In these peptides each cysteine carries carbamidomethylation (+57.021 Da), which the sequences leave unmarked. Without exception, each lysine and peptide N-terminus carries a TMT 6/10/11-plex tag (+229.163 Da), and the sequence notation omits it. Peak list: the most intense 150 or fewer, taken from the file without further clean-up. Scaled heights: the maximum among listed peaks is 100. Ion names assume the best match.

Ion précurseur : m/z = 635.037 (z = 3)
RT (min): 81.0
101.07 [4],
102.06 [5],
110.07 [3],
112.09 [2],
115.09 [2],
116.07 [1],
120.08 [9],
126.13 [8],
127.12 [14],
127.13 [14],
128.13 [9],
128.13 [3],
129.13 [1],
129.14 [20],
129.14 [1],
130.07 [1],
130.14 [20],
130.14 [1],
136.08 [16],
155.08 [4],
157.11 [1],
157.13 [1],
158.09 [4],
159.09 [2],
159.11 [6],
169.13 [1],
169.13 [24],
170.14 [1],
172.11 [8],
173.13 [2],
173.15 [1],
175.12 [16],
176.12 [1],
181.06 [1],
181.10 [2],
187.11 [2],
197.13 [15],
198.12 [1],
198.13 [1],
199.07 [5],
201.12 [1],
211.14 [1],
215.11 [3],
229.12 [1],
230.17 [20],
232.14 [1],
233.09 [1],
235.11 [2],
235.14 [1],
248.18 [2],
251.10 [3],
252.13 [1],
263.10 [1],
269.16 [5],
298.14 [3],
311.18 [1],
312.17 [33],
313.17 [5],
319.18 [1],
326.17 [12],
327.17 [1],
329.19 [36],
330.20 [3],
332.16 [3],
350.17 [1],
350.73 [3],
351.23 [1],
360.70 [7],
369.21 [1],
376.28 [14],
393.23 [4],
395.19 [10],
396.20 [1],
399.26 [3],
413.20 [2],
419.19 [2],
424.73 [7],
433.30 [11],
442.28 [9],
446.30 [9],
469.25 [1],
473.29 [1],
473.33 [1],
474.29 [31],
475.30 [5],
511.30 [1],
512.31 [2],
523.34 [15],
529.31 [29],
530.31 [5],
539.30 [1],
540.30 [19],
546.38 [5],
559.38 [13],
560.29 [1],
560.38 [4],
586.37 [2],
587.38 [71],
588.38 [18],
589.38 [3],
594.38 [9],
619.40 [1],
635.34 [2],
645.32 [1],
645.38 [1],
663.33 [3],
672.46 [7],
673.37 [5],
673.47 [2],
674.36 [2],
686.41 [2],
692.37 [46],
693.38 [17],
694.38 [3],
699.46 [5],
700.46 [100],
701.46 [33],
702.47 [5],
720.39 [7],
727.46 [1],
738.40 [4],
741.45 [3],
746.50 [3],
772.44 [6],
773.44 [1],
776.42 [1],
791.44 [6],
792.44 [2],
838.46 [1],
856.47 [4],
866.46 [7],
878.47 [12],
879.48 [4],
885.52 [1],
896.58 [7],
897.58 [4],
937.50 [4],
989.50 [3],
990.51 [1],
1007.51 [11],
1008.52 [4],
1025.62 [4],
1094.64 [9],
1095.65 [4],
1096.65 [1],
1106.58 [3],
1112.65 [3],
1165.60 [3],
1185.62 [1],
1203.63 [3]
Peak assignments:
m/z 175.12: y1
m/z 232.14: y2
m/z 329.19: y3
m/z 442.28: y4
m/z 529.31: y5
m/z 692.37: y6
m/z 791.44: y7
m/z 878.47: y8
m/z 1007.51: y9
m/z 1106.58: y10
m/z 1203.63: y11
m/z 474.29: b2
m/z 587.38: b3
m/z 700.46: b4
m/z 896.58: b6
m/z 1025.62: b7
m/z 1112.65: b8
m/z 157.11: y1-18
m/z 158.09: y1-17
m/z 215.11: y2-17
m/z 311.18: y3-18
m/z 312.17: y3-17
m/z 511.30: y5-18
m/z 674.36: y6-18
m/z 989.50: y9-18
m/z 1185.62: y11-18
m/z 1094.64: b8-18
m/z 446.30: a2
m/z 559.38: a3
m/z 672.46: a4
m/z 155.08: PG internal
m/z 159.11: SV-28 internal
m/z 169.13: PV-28 internal
m/z 173.13: SI-28 internal
m/z 187.11: SV internal
m/z 197.13: PV internal
m/z 201.12: SI internal
m/z 211.14: LP internal
m/z 229.12: VE internal
m/z 233.09: YS-18 internal
m/z 251.10: YS internal
m/z 326.17: PVE internal
m/z 332.16: SVY-18 internal
m/z 350.17: SVY internal
m/z 413.20: PVES internal
m/z 102.06: immonium E
m/z 112.09: immonium R-17
m/z 120.08: immonium F
m/z 136.08: immonium Y
m/z 230.17: cleaved tag
m/z 126.13: reporter ion
m/z 127.12: reporter ion
m/z 127.13: reporter ion
m/z 128.13: reporter ion
m/z 128.13: reporter ion
m/z 129.13: reporter ion
m/z 129.14: reporter ion
m/z 129.14: reporter ion
m/z 130.14: reporter ion
m/z 130.14: reporter ion
m/z 170.14: PV-28 internal 13C
m/z 176.12: y1 13C
m/z 198.13: PV internal 13C
m/z 313.17: y3-17 13C
m/z 327.17: PVE internal 13C
m/z 330.20: y3 13C
m/z 475.30: b2 13C
m/z 530.31: y5 13C
m/z 560.38: a3 13C
m/z 588.38: b3 13C
m/z 589.38: b3 13C2
m/z 673.47: a4 13C
m/z 693.38: y6 13C
m/z 694.38: y6 13C2
m/z 701.46: b4 13C
m/z 702.47: b4 13C2
m/z 792.44: y7 13C
m/z 879.48: y8 13C
m/z 897.58: b6 13C
m/z 990.51: y9-18 13C
m/z 1008.52: y9 13C
m/z 1095.65: b8-18 13C
m/z 1096.65: b8-18 13C2
Sequences that fit:
1. PFLLPVESVYSIPGR: very high, 99%
Elemental formula: C88[13C]4H144N19[15N]O23 | Calculated mass: 1902.0818 Da | Intensity explained: 78% | Source protein: Elongation factor Tu, mitochondrial (Tufm, Q8BFR5) | Residues: 257-271 | Species: Mus musculus | Neutral mass: 1902.089 Da

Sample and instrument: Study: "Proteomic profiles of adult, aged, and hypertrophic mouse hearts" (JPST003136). The material is from Mus musculus. Left ventricles homogenized and sonicated, trypsin digested, TMT 10-plex labelled, high-pH reversed-phase fractionated; nanoLC on Easy-nLC, 120 min gradient, Q-Exactive HF DDA top 15. Recorded for this sample: strain: C57BL/6J; material: heart left ventricle. The digesting enzyme was trypsin. Fragmentation | HCD.